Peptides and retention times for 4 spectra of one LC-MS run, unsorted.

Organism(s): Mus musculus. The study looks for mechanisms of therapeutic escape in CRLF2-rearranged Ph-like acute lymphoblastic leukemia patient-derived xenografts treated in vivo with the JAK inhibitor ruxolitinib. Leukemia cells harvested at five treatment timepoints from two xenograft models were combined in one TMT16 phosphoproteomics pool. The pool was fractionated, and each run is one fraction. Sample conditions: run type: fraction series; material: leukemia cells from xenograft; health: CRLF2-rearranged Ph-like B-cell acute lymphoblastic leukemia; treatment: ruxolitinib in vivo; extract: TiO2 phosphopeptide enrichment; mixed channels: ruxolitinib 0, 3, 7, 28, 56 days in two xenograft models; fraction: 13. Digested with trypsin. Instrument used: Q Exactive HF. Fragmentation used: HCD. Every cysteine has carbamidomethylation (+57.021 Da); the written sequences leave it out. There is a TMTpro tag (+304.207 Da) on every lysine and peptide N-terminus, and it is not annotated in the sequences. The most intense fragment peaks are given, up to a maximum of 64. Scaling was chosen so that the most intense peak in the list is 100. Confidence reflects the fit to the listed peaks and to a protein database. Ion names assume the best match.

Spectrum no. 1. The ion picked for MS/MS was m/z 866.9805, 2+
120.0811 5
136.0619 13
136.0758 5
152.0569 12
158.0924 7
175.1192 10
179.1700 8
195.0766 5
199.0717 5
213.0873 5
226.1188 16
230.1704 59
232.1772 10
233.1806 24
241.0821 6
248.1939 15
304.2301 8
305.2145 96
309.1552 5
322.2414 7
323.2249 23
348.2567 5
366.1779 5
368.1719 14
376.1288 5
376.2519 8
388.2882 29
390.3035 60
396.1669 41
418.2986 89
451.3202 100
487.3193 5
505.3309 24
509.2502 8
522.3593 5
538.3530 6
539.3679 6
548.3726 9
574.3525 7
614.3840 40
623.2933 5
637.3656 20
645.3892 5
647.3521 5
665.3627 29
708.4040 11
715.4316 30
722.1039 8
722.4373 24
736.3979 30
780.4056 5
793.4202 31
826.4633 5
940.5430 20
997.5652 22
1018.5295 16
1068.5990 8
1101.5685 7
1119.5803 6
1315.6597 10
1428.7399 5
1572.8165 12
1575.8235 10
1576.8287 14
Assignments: y1 451.3202, y2 614.3840, y3 715.4316, y5 940.5430, y6 997.5652, y7 1068.5990, y9 1315.6597, b1 418.2986, b2 505.3309, b3 665.3627, b4 736.3979, b5 793.4202, b7 1018.5295, b8 1119.5803, y4-17 826.4633, b2-18 487.3193, b3-18 647.3521, b8-18 1101.5685, a1 390.3035, a3 637.3656, a4 708.4040, PQ internal 226.1188, SCAG internal 376.1288, Imm-Y 136.0758, whole tag 305.2145
Interpretation: ISCAGPQTYK
Confidence: very high
tR = 49.8 min

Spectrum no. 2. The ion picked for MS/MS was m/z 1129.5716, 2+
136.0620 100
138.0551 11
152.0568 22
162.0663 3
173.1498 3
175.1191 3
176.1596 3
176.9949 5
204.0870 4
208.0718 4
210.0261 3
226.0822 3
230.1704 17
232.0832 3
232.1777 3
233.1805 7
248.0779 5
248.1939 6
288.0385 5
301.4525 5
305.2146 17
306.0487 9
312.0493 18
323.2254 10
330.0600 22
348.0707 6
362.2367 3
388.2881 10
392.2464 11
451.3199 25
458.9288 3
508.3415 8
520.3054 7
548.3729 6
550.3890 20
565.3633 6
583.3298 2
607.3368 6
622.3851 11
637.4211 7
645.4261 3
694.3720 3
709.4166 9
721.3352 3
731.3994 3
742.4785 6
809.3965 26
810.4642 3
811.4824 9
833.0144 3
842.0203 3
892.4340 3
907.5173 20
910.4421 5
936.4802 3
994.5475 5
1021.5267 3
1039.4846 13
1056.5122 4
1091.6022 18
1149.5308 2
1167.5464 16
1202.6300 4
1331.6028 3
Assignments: y1 451.3199, y2 508.3415, y3 565.3633, y4 622.3851, y5 709.4166, y6 810.4642, y7 907.5173, y8 994.5475, y9 1091.6022, b1 392.2464, b2 520.3054, b3 607.3368, b4 694.3720, b5 809.3965, b6 910.4421, b7 1039.4846, b8 1167.5464, y10-17 1202.6300, b6-18 892.4340, b8-18 1149.5308, whole tag 305.2146
Interpretation: SQSSDTEQPSPTSGGGK
Confidence: very high
tR = 20.4 min

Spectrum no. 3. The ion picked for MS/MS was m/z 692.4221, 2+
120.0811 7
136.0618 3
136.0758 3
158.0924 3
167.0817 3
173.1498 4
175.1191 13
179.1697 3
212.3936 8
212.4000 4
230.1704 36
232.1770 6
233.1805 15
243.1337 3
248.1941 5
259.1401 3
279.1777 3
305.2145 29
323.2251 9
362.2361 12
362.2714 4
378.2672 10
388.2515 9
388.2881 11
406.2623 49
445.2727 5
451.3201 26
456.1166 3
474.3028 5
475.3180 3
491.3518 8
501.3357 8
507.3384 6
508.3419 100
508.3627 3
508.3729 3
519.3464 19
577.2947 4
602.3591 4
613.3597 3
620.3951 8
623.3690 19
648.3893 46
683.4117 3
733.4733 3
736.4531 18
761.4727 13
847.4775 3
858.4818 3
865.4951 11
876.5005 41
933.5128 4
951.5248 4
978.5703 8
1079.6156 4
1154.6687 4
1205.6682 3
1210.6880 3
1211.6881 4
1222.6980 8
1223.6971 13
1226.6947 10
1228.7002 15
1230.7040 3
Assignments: y1 451.3201, y2 508.3419, y3 623.3690, y4 736.4531, y5 865.4951, b1 406.2623, b2 519.3464, b3 648.3893, b4 761.4727, b5 876.5005, b6 933.5128, y5-18 847.4775, b2-18 501.3357, b5-18 858.4818, a1 378.2672, a2 491.3518, a3 620.3951, a4 733.4733, prec-18^2+ 683.4117, IE internal 243.1337, whole tag 305.2145
Interpretation: TIELDGK
Confidence: high
tR = 60.1 min

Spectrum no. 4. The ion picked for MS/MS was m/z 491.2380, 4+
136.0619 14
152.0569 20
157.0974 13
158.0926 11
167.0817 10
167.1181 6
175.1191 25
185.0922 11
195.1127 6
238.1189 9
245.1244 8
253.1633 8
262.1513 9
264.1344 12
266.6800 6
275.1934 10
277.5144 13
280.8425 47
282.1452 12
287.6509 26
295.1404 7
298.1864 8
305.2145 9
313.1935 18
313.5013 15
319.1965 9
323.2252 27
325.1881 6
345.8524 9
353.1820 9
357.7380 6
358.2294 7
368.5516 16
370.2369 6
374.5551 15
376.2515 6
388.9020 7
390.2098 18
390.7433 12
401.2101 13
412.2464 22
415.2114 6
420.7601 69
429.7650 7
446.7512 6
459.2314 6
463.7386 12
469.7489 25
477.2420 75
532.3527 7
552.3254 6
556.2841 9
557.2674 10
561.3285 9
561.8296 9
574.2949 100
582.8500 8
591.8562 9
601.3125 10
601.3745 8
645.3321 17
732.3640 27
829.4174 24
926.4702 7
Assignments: y1 175.1191, y2 262.1513, y3 390.2098, y4 477.2420, y5 574.2949, y5^2+ 287.6509, y6 645.3321, y7 732.3640, y8 829.4174, y8^2+ 415.2114, y9 926.4702, y9^2+ 463.7386, b1 376.2515, b2 532.3527, b2^2+ 266.6800, y1-17 158.0926, y2-17 245.1244, y4-18 459.2314, y5-18 556.2841, y5-17 557.2674, b3-98 601.3745, b5-98^2+ 469.7489, PS-28 internal 157.0974, PS-18 internal 167.0817, PP-28 internal 167.1181, PS internal 185.0922, PP internal 195.1127, PPS-18 internal 264.1344, PPS internal 282.1452, PPSA internal 353.1820, whole tag 305.2145
Interpretation: ARS[Phospho]RT[Phospho]PPSAPSQSR
Confidence: very high
tR = 14.4 min